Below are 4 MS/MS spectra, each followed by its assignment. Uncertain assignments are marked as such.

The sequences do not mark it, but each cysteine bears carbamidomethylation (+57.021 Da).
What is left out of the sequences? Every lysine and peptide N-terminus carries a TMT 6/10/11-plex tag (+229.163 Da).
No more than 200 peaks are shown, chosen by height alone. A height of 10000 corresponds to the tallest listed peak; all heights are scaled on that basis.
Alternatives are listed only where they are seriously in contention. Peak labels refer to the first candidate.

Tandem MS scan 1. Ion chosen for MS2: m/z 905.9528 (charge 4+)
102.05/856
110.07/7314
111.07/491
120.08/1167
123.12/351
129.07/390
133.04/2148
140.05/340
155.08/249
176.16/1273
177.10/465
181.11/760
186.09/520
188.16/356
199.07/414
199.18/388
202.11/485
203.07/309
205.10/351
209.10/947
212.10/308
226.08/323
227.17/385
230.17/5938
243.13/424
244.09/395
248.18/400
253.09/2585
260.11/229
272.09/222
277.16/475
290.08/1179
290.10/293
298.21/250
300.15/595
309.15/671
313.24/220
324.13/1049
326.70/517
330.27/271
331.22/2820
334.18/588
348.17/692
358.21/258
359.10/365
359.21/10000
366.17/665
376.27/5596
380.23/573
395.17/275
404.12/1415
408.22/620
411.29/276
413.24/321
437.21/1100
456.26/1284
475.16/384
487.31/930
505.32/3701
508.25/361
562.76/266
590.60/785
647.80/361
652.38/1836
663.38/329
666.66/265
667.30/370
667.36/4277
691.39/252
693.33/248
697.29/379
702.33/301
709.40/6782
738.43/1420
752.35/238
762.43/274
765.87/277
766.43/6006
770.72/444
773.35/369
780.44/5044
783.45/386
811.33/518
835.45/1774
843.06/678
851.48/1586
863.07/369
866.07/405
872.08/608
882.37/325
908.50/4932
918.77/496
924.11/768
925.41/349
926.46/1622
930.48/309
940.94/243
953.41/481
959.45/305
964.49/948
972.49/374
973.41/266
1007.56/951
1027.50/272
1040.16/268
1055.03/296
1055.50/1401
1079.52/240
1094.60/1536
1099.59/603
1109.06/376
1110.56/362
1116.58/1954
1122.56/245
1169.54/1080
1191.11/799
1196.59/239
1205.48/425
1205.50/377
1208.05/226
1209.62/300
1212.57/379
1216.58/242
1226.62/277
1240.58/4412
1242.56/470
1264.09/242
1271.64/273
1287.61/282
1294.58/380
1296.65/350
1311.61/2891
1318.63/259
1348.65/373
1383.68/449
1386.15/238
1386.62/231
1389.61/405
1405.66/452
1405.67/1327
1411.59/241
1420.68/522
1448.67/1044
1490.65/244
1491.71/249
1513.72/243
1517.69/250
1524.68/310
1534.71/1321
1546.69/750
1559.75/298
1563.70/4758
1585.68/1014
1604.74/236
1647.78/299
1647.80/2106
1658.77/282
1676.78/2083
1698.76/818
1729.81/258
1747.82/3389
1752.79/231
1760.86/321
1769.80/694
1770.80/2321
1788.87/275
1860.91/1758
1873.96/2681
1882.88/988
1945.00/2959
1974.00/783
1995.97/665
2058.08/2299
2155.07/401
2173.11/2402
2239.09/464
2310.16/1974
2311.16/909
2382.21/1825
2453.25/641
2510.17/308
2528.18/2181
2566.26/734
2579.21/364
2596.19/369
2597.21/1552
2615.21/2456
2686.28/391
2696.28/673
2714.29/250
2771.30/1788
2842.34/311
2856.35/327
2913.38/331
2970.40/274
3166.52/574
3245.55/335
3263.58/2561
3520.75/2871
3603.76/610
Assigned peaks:
376.27	y1
505.32	y2
652.38	y3
326.70	y3²⁺
709.40	y4
780.44	y5
851.48	y6
908.50	y7
1007.56	y8
1094.60	y9
1209.62	y10
1296.65	y11
1534.71	y13
1647.80	y14
1873.96	y16
1945.00	y17
2058.08	y18
2173.11	y19
2310.16	y20
770.72	y20³⁺
1191.11	y21²⁺
1226.62	y22²⁺
359.21	b1
456.26	b2
667.36	b4
766.43	b5
926.46	b6
1055.50	b7
1169.54	b8
1240.58	b9
1311.61	b10
1448.67	b11
1563.70	b12
1676.78	b13
1747.82	b14
1860.91	b15
1974.00	b16
1264.09	b21²⁺
487.31	y2-H2O
691.39	y4-H2O
762.43	y5-H2O
1517.69	y13-NH3
964.49	y17-NH3²⁺
1294.58	b10-NH3
773.35	b12-H2O²⁺
1658.77	b13-H2O
1729.81	b14-H2O
2510.17	b21-NH3
2596.19	b22-H2O
2597.21	b22-NH3
331.22	a1
738.43	a5
1420.68	a11
129.07	GA internal
177.10	GF-CO internal
181.11	AH-CO internal
186.09	NA internal
199.18	IL-CO internal
203.07	SD internal
205.10	GF internal
209.10	AH internal
212.10	PN internal
226.08	EN-H2O internal
227.17	IL internal
244.09	EN internal
253.09	HD internal
260.11	VC internal
272.09	SSD-H2O internal
290.08	CE internal
290.10	SSD internal
298.21	LAI internal
300.15	DLA internal
309.15	PPN internal
324.13	AHD internal
366.17	HDL internal
395.17	AAHD internal
404.12	CEN internal
408.22	PPNV internal
411.29	LAIL internal
413.24	DLAI internal
437.21	AHDL internal
475.16	CENA internal
697.29	PPNVCE internal
102.05	E immonium
110.07	H immonium
120.08	F immonium
133.04	C(cam) immonium
230.17	cleaved tag
111.07	H immonium 13C
2311.16	y20 13C
Proposed peptide: EPPNVCENAAHDLAILIESSDSVGAAGFEK and a sodium ion in place of a proton (+21.982 Da), position not fixed by the fragments (confidence 90%)
Source protein: Uncharacterized protein (NEMVEDRAFT_v1g207973, A7S7G4)

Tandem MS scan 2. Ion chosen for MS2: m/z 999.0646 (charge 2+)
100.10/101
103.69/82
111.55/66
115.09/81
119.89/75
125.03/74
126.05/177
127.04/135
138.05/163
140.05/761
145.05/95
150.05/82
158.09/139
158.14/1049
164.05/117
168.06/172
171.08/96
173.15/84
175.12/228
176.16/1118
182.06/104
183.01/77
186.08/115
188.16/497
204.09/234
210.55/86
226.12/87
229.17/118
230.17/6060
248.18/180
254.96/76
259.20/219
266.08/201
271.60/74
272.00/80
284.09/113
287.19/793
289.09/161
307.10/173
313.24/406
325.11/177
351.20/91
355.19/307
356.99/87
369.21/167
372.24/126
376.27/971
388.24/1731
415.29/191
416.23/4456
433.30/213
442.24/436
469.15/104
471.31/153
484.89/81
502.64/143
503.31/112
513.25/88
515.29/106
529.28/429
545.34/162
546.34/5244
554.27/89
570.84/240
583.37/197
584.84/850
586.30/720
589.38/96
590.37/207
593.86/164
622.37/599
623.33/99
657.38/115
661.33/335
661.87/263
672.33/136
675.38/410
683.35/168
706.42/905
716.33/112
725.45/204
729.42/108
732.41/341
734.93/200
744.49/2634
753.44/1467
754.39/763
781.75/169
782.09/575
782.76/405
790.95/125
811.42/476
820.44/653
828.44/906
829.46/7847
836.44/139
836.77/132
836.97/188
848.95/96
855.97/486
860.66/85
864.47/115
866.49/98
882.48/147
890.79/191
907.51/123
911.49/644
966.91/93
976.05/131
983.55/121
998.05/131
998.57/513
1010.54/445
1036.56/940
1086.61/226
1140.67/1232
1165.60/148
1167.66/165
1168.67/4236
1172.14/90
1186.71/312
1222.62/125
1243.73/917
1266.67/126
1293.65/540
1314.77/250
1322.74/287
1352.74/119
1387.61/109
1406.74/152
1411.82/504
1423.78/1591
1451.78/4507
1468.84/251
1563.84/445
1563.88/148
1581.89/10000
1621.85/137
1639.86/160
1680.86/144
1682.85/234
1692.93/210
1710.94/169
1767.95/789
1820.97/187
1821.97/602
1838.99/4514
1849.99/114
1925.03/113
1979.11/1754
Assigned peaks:
376.27	y1
433.30	y2
546.34	y3
675.38	y4
732.41	y5
829.46	y6
1186.71	y7
593.86	y7²⁺
1243.73	y8
622.37	y8²⁺
1314.77	y9
1411.82	y10
706.42	y10²⁺
1468.84	y11
734.93	y11²⁺
1581.89	y12
1710.94	y13
855.97	y13²⁺
287.19	b1
416.23	b2
529.28	b3
586.30	b4
683.35	b5
754.39	b6
811.42	b7
1168.67	b8
584.84	b8²⁺
1322.74	b10
661.87	b10²⁺
1451.78	b11
1621.85	b13
415.29	y2-H2O
657.38	y4-H2O
1563.88	y12-H2O
1692.93	y13-H2O
259.20	a1
388.24	a2
1140.67	a8
1423.78	a11
171.08	P[Oxidation]G internal
226.12	GPA internal
583.37	PAGK internal
753.44	P[Oxidation]GPAGK internal
230.17	cleaved tag
Proposed peptide: GEP[Oxidation]GPAGKPGEP[Oxidation]GK (confidence 90%)
PTMs: oxidation on P3 and oxidation on P12 | Formula: C79[13C]12H148N19[15N]3O27 | Source protein: Uncharacterized protein (NEMVEDRAFT_v1g205488, A7S1U6)

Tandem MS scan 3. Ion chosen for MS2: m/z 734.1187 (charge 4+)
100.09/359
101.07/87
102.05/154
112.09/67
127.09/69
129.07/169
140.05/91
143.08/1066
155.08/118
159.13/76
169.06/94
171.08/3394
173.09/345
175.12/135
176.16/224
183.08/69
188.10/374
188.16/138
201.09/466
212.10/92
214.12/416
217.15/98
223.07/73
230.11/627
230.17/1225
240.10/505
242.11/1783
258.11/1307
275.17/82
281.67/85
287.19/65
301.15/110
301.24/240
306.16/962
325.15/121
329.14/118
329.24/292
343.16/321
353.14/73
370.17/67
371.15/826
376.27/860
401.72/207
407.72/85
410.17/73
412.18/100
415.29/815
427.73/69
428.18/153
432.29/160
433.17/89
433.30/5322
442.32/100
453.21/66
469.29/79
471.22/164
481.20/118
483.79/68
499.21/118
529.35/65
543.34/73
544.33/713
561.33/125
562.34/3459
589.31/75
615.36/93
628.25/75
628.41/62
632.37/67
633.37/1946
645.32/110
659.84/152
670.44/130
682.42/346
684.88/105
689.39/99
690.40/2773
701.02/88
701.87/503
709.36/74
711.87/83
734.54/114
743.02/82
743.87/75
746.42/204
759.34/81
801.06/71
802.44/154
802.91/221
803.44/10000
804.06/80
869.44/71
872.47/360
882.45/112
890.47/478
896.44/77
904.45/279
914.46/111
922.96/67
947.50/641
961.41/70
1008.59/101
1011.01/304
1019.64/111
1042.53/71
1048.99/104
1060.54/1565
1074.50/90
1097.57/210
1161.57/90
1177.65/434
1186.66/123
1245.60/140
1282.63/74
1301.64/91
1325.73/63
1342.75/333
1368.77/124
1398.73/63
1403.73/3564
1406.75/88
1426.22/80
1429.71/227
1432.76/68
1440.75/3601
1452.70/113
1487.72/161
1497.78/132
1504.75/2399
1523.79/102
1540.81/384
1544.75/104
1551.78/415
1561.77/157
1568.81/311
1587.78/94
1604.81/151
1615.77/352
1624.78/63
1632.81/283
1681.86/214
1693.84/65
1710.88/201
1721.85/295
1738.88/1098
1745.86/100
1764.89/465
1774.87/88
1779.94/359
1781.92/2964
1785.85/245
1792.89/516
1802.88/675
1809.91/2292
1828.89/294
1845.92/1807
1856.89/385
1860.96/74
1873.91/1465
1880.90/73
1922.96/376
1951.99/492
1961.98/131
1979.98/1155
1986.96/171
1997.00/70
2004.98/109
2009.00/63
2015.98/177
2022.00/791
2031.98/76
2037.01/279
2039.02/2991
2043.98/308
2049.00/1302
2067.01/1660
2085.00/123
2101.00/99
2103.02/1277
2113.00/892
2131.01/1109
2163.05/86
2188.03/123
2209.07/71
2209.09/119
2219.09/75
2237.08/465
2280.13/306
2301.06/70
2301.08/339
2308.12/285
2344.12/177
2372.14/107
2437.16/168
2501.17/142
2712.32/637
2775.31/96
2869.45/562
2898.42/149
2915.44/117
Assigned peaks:
376.27	y1
433.30	y2
217.15	y2²⁺
562.34	y3
281.67	y3²⁺
633.37	y4
690.40	y5
803.44	y6
890.47	y7
947.50	y8
1060.54	y9
1301.64	y12
1429.71	y14
2188.03	y21
2344.12	y22
801.06	y23³⁺
287.19	b1
746.42	b5
1504.75	b12
1561.77	b13
1632.81	b14
1745.86	b15
1802.88	b16
1873.91	b17
1986.96	b18
2043.98	b19
2131.01	b20
2301.08	b22
2372.14	b23
2501.17	b24
415.29	y2-H2O
544.33	y3-H2O
615.36	y4-H2O
872.47	y7-H2O
1042.53	y9-H2O
469.29	b3-CH4SO
682.42	b5-CH4SO
1008.59	b8-CH4SO
1325.73	b11-CH4SO
1440.75	b12-CH4SO
1487.72	b12-NH3
743.87	b12-H2O²⁺
1497.78	b13-CH4SO
1568.81	b14-CH4SO
1615.77	b14-NH3
1681.86	b15-CH4SO
1738.88	b16-CH4SO
1785.85	b16-NH3
1809.91	b17-CH4SO
1856.89	b17-NH3
1922.96	b18-CH4SO
1979.98	b19-CH4SO
2067.01	b20-CH4SO
2113.00	b20-H2O
2237.08	b22-CH4SO
2308.12	b23-CH4SO
2437.16	b24-CH4SO
1604.81	a14
1774.87	a16
1845.92	a17
2015.98	a19
2103.02	a20
101.07	GA-CO internal
129.07	GA internal
143.08	P[Oxidation]G-CO internal
171.08	P[Oxidation]G internal
173.09	SP[Oxidation]-CO internal
183.08	SP[Oxidation]-H2O internal
201.09	SP[Oxidation] internal
240.10	P[Oxidation]GS-H2O internal
242.11	GAP[Oxidation] internal
258.11	P[Oxidation]GS internal
329.14	AP[Oxidation]GS internal
371.15	P[Oxidation]GSP[Oxidation] internal
412.18	P[Oxidation]GAP[Oxidation]G internal
428.18	P[Oxidation]GSP[Oxidation]G internal
433.17	P[Oxidation]GFD internal
499.21	P[Oxidation]GAP[Oxidation]GS internal
102.05	E immonium
112.09	R-NH3 immonium
230.17	cleaved tag
Proposed peptide: GM[Oxidation]VGRP[Oxidation]GRP[Oxidation]GFDGAP[Oxidation]GAP[Oxidation]GSP[Oxidation]GAEGK (confidence 70%)

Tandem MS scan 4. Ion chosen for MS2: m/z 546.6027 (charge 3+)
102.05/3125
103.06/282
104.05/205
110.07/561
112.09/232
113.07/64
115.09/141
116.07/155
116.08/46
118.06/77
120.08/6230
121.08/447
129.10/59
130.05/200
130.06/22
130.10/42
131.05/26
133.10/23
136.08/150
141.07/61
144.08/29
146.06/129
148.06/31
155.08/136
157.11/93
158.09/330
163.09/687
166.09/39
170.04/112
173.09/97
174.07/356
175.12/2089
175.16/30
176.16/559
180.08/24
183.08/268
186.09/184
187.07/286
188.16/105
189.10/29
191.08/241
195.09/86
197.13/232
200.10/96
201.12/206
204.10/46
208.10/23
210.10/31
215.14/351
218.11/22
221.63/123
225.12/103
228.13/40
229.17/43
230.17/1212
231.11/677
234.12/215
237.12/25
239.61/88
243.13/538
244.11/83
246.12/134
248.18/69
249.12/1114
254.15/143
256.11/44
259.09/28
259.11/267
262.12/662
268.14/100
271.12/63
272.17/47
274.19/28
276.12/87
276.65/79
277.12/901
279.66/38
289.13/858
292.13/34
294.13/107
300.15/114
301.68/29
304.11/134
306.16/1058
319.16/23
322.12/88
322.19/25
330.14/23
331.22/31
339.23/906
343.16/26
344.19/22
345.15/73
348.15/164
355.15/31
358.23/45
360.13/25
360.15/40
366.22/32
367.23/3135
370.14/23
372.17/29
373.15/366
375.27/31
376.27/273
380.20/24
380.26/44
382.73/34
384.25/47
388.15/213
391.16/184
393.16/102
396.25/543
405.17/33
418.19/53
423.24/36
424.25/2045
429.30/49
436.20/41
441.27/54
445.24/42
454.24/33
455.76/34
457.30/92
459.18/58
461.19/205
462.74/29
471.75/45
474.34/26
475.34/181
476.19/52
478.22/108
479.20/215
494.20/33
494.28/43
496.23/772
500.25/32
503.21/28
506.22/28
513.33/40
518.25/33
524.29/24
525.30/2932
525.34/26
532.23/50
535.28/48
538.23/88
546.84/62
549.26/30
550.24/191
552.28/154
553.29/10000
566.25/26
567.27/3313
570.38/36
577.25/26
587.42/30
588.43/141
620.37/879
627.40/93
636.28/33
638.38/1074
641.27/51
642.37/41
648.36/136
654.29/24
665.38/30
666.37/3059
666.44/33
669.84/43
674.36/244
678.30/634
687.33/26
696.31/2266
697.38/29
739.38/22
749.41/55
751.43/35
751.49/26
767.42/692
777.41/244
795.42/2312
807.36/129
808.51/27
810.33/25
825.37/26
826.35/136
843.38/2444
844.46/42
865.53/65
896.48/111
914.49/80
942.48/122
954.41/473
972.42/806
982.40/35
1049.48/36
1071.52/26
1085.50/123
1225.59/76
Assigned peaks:
175.12	y1
306.16	y2
496.23	y3
567.27	y4
696.31	y5
843.38	y6
972.42	y7
1085.50	y8
367.23	b1
424.25	b2
553.29	b3
666.37	b4
795.42	b5
942.48	b6
471.75	b6²⁺
1071.52	b7
157.11	y1-H2O
158.09	y1-NH3
289.13	y2-NH3
478.22	y3-H2O
479.20	y3-NH3
549.26	y4-H2O
550.24	y4-NH3
678.30	y5-H2O
825.37	y6-H2O
826.35	y6-NH3
954.41	y7-H2O
535.28	b3-H2O
268.14	b3-H2O²⁺
648.36	b4-H2O
777.41	b5-H2O
462.74	b6-H2O²⁺
339.23	a1
396.25	a2
525.30	a3
638.38	a4
767.42	a5
914.49	a6
187.07	GE internal
215.14	EL-CO internal
225.12	EL-H2O internal
234.12	AW[Trp->Kynurenin]-CO internal
243.13	EL internal
249.12	EF-CO internal
259.11	EF-H2O internal
262.12	AW[Trp->Kynurenin] internal
277.12	EF internal
294.13	W[Trp->Kynurenin]M-CO internal
300.15	GEL internal
322.12	W[Trp->Kynurenin]M internal
330.14	FEA-H2O internal
348.15	FEA internal
372.17	ELE internal
373.15	EAW[Trp->Kynurenin]-H2O internal
391.16	EAW[Trp->Kynurenin] internal
393.16	AW[Trp->Kynurenin]M internal
538.23	FEAW[Trp->Kynurenin] internal
102.05	E immonium
104.05	M immonium
110.07	H immonium
112.09	R-NH3 immonium
120.08	F immonium
230.17	cleaved tag
121.08	F immonium 13C
Proposed peptide: HGELEFEAW[Trp->Kynurenin]MR (confidence 90%)
PTMs: oxidation to kynurenine on W9 | Formula: C70[13C]4H109N18[15N]O21S | Source protein: Class II aldolase/adducin N-terminal domain-containing protein (NEMVEDRAFT_v1g99928, A7S0I1)

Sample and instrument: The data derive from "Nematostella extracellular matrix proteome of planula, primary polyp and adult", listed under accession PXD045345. Sample source (organism): Nematostella vectensis. Enzymatic digestion was performed using trypsin. The spectra were recorded on Q Exactive.